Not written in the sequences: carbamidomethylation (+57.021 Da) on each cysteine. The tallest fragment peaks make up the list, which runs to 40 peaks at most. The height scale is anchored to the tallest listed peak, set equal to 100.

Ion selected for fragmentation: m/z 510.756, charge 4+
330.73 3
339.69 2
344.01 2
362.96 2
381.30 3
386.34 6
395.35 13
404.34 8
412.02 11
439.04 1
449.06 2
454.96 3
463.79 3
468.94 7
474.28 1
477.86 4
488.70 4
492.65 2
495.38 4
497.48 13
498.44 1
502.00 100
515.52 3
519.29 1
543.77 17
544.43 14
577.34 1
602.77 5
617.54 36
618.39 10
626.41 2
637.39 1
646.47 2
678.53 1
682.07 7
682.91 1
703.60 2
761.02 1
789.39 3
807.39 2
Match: ERYAGTEFGPSNLVDKEK, probability 0.99
Mods: none
Formula: C89H138N24O31
Monoisotopic mass: 2038.9960 Da
Bonds covered: 4 of 17
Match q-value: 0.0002
Residues the ladder does not order: E1-T6, P10-K18
Peak identities: 515.52 -> y9++ | 543.77 -> y10++ | 617.54 -> y11++ | 412.02 -> y11+++ | 682.07 -> y12++ | 807.39 -> b7+ | 477.86 -> b8++ | 386.34 -> y3-H2O+ | 789.39 -> b7-H2O+ | 395.35 -> b7-H2O++ | 497.48 -> b9-H2O++

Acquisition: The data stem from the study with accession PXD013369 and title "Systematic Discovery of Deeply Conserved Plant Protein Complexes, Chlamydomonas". organism=Chlamydomonas reinhardtii. Digest: trypsin. MS2 resolution: low (0.5 m/z tolerance).